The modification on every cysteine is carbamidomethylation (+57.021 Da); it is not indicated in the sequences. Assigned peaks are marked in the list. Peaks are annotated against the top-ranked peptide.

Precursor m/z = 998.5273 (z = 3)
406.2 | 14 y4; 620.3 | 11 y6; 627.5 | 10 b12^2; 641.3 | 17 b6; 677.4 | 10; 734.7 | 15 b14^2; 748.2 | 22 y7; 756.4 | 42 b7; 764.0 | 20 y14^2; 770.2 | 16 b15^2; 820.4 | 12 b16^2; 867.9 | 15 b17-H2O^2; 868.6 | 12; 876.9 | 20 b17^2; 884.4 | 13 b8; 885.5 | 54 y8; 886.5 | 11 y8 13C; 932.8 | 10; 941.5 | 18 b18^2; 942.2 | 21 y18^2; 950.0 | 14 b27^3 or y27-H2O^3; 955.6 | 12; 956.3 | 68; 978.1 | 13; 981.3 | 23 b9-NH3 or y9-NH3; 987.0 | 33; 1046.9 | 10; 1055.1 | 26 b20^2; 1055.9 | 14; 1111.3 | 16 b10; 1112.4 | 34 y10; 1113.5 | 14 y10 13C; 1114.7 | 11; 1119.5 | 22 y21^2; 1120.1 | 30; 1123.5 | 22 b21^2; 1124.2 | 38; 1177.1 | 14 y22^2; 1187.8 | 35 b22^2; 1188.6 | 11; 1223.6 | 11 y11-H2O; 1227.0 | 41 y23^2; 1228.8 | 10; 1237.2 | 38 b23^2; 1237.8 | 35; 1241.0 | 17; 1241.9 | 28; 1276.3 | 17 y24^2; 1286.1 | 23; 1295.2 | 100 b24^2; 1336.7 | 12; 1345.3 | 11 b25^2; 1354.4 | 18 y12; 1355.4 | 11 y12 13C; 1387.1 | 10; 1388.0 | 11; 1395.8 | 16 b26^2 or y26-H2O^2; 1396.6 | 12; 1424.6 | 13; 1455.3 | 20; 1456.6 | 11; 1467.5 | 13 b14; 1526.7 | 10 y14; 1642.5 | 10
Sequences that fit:
* KGQEVVDKNIAAVDATLENLHQVDTTGK (prob. 99%)
Calculated mass: 2992.5465 Da
Mass error: +4.5 ppm
Matched intensity: 63%
Cleavages seen: 18 of 27
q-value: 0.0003
Protein: Pyruvate flavodoxin/ferredoxin oxidoreductase domain protein (Amuc_0799, B2UQ98)
Protein positions: 606-633
Precursor neutral mass: 2992.560 Da
Residues the ladder does not order: K1-E4, N9-I10, V13-D14, N19-L20, T26-K28

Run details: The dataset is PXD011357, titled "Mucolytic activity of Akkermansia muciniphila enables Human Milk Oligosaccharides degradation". Taxon: Akkermansia muciniphila ATCC BAA-835. Conditions of this sample: strain: Muc T (ATCC BAA-835); material: cells; genotype: wild type; medium: basal medium with 0.5% purified mucin; time: 15 h. Proteins were proteolysed with trypsin. Instrument = LTQ Orbitrap; fragmentation = CID. Fragment masses are of low resolution, good to about 0.5 m/z.